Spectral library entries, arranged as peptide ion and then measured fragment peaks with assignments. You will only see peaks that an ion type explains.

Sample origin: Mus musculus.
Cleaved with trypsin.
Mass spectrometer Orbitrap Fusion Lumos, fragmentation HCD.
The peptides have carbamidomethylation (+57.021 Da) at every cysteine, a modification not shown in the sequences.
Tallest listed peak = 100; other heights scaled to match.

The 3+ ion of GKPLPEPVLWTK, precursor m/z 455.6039
- 969.539 15 "y8"
- 855.456 8 "y7-NH3"
- 743.446 100 "y6"
- 646.393 42 "y5"
- 622.356 49 "b6"
- 594.365 10 "a6"
- 547.324 83 "y4"
- 496.291 17 "int(PVLW)"
- 493.318 20 "b5"
- 476.273 13 "y8-H2O^2"
- 437.240 20 "int(PLPE)"
- 434.240 63 "y3"
- 396.261 96 "b4"
- 379.234 60 "b4-NH3"
- 372.227 52 "y6^2"
- 310.213 43 "int(PVL)"
- 300.170 23 "int(LW)"
- 283.177 26 "b3"
- 272.175 18 "int(LW-CO)"
- 266.150 12 "b3-NH3"
- 248.161 65 "y2"
- 247.161 23 "b5^2"
- 230.150 12 "y2-H2O"
- 227.103 58 "int(PE)"
- 211.144 35 "int(PL)"
- 199.108 24 "int(PE-CO)"
- 197.128 42 "int(PV)"
- 186.124 37 "b2"
- 183.149 43 "int(PL-CO)"
- 169.134 46 "int(PV-CO)"
- 169.096 8 "b2-NH3"
- 159.091 21 "imm W"
- 147.113 30 "y1"
- 130.086 7 "y1-NH3"
- 129.102 81 "y1-H2O"
Match probability: 99%